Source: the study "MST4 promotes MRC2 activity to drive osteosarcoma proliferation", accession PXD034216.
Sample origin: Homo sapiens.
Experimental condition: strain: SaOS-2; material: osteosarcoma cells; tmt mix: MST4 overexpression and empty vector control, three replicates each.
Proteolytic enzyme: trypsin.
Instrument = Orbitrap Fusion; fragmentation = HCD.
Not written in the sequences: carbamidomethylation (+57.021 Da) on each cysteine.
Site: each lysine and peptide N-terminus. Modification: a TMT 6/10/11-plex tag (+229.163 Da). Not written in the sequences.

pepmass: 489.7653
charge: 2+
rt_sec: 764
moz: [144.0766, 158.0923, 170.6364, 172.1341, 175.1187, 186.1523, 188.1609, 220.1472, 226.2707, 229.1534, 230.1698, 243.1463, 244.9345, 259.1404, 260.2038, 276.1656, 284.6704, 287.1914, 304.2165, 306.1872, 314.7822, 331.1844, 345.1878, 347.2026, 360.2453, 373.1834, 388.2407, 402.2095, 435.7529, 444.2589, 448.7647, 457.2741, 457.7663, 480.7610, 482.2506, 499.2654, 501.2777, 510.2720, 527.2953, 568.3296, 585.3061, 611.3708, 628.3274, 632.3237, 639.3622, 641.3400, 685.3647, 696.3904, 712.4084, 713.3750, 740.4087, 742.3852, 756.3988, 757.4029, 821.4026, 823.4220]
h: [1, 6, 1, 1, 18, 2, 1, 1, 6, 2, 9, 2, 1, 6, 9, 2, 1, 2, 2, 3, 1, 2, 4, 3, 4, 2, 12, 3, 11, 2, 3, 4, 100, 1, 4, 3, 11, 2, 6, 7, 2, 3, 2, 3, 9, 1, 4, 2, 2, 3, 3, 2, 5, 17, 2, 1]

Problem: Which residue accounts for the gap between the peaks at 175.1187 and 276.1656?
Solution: The spacing of 101.0469 matches threonine (T), whose residue mass is 101.0477.

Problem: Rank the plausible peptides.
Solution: GTPM[Oxidation]ATR (95%)

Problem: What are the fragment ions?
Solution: y1+ at 175.1187; y2+ at 276.1656; y3+ at 347.2026; b1+ at 287.1914; b2+ at 388.2407; b4+ at 632.3237; y1-NH3+ at 158.0923; y2-NH3+ at 259.1404; y5-CH4SO+ at 527.2953; b4-CH4SO+ at 568.3296; b5-CH4SO+ at 639.3622; b6-CH4SO+ at 740.4087; a2+ at 360.2453; parent-CH4SO++ at 457.7663; parent-H2O++ at 480.7610; tag ion at 230.1698

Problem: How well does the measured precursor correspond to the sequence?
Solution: The m/z should be 489.7656 in theory, so the error is -0.7 ppm.